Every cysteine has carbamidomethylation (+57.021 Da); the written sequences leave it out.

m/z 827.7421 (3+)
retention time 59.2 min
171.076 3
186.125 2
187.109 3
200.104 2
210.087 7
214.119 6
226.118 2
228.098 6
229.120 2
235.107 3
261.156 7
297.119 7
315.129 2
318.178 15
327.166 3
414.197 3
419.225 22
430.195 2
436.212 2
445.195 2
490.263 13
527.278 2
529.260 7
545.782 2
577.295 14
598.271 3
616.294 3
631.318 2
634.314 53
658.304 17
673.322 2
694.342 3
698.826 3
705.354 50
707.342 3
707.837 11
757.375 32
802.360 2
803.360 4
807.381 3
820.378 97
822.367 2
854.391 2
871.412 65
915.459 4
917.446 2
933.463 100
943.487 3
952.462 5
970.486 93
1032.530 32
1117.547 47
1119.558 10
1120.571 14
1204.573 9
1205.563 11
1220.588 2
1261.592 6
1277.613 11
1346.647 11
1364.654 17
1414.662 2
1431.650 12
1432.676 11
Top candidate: KGEDVEVNVFSGTSVLDAGSATGNK (prob. 99%)
Explained intensity: 89%; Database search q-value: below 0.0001; Protein's organism: Sordaria macrospora; Neutral mass: 2480.204 Da; Order not shown by the fragments: K1-G2, E3-D4, N24-K25
Assignments: {"186.125": "b_2", "187.109": "int. SV", "214.119": "int. VN", "229.120": "int. VE", "235.107": "int. FS", "261.156": "y_2", "318.178": "y_3", "419.225": "y_4", "430.195": "b_4", "436.212": "b_8^2", "490.263": "y_5", "529.260": "b_5", "577.295": "y_6", "616.294": "y_7-H2O", "631.318": "b_12^2", "634.314": "y_7", "658.304": "b_6", "673.322": "b_13-NH3^2", "705.354": "y_8", "757.375": "b_7", "802.360": "y_9-H2O", "803.360": "y_9-NH3", "820.378": "y_9", "854.391": "b_8-NH3", "871.412": "b_8", "915.459": "y_10-H2O", "933.463": "y_10", "952.462": "b_9-H2O", "970.486": "b_9", "1032.530": "y_11", "1117.547": "b_10", "1119.558": "y_12", "1204.573": "b_11", "1261.592": "b_12", "1277.613": "y_14", "1346.647": "y_15-H2O", "1364.654": "y_15", "1431.650": "b_14-H2O", "1432.676": "b_14-NH3"}

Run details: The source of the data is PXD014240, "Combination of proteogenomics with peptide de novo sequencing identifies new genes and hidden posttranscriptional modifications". Organism(s): Sordaria macrospora. Proteins were digested with trypsin.